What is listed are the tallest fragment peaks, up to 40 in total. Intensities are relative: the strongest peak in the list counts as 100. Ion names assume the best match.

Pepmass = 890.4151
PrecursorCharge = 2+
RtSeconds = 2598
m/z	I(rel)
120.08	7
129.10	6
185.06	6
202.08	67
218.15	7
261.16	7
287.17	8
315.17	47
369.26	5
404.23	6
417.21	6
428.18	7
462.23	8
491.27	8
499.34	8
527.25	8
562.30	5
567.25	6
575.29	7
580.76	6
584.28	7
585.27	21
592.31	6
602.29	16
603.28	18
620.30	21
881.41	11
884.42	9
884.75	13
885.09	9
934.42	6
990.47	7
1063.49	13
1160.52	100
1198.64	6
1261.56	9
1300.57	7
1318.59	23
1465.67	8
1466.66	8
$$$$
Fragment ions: 1160.52 = y10; 202.08 = b2; 315.17 = b3; 1318.59 = y12; 620.30 = b6; 603.28 = b6-17; 602.29 = b6-18; 881.41 = precursor-18^2; 1261.56 = y11; 491.27 = y4; 462.23 = b4; 1466.66 = y13+i; 1465.67 = y13; 287.17 = a3; 120.08 = imm(F); 218.15 = y2; 1300.57 = y12-18; 185.06 = b2-17; 934.42 = y8; 129.10 = y1-18; 592.31 = a6; 580.76 = y10^2; 404.23 = y3; 562.30 = y5
Possible sequences:
1. SNIFGTPEENQ[Deamidated]ASWAK (uncertain)
2. SNIFGTPEEN[Deamidated]QASWAK (uncertain)
Positional isomers that this scan does not fully resolve.
Protein: Jupiter microtubule associated homolog 1 (JPT1, Q9UK76); Position in protein: 49-64; Organism: Homo sapiens

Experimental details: Sample: Homo sapiens. Ion dissociation was performed by HCD.